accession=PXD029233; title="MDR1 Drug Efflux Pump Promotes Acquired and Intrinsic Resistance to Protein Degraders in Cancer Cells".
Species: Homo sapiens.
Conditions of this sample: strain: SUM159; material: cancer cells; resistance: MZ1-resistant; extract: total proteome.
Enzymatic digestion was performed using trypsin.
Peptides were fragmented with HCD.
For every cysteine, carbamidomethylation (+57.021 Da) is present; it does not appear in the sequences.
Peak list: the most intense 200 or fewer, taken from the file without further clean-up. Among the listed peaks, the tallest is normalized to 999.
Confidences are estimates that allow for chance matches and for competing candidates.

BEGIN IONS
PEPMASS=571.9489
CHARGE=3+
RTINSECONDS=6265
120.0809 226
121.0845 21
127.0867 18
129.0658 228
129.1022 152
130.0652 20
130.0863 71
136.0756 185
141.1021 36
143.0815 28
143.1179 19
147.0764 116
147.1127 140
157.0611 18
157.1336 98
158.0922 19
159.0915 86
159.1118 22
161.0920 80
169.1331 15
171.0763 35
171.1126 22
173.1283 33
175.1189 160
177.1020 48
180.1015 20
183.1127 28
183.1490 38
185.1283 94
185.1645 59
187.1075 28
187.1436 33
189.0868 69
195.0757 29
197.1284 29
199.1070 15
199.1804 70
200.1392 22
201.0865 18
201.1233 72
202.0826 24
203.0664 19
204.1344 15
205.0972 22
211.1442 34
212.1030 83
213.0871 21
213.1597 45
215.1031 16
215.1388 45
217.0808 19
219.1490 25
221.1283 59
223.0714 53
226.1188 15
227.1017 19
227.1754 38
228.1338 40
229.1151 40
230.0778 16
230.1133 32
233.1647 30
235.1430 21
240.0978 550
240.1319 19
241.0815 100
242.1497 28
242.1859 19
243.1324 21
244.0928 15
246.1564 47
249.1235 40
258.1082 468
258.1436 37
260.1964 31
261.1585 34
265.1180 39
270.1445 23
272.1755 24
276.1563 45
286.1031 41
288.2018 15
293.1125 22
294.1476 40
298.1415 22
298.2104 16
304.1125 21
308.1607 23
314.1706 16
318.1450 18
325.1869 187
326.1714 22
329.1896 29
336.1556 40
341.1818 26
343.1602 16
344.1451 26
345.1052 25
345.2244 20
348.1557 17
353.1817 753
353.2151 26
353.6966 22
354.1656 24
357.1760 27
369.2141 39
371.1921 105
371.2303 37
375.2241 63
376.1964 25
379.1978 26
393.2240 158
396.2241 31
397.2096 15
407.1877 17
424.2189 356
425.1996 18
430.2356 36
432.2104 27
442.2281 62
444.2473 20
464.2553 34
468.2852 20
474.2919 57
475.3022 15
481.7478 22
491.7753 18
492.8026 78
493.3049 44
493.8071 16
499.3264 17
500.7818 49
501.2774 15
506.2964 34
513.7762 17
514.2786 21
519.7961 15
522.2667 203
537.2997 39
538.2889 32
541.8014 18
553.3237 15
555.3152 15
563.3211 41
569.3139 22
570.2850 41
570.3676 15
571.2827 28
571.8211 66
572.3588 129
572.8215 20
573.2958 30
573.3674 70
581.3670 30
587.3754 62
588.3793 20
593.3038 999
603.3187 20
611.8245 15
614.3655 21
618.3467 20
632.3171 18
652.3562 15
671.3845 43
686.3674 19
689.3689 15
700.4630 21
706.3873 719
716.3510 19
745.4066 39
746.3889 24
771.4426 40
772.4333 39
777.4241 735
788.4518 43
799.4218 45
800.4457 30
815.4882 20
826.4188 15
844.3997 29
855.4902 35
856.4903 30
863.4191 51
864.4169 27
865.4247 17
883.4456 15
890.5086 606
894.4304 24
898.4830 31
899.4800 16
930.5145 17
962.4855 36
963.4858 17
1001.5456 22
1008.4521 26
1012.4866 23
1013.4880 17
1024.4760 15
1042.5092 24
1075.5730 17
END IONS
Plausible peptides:
#1 TSDSTFLVFM(ox)SHGIR | 90%
Mods: oxidation on M10
Precursor error: +3.3 ppm
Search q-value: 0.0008
Source protein: Caspase-1 (CASP1, P29466)
Species: Homo sapiens
What each peak is: [(120.0809, "imm F"), (121.0845, "imm F M+1"), (158.0922, "y1-NH3"), (161.0920, "a2"), (171.0763, "b2-H2O"), (175.1189, "y1"), (189.0868, "b2"), (276.1563, "y5-H2O 2+"), (286.1031, "b3-H2O"), (288.2018, "y2"), (304.1125, "b3"), (345.2244, "y3"), (432.2104, "y7 2+"), (481.7478, "y8 2+"), (538.2889, "y9 2+"), (569.3139, "y5"), (611.8245, "y10 2+"), (652.3562, "y6-CH4SO"), (716.3510, "y6"), (799.4218, "y7-CH4SO"), (863.4191, "y7"), (864.4169, "y7 M+1"), (865.4247, "y7 M+2"), (898.4830, "y8-CH4SO"), (899.4800, "y8-CH4SO M+1"), (962.4855, "y8"), (963.4858, "y8 M+1"), (1075.5730, "y9")]
Likely also present: KLEPISNDDLLVVEK/3 at m/z 571.32, with y1 147.1127, b2 242.1859, b3 371.2303, y3 375.2241, y4 474.2919, b5 581.3670, y5 587.3754, y6 700.4630, y7 815.4882, y8 930.5145, b9 1012.4866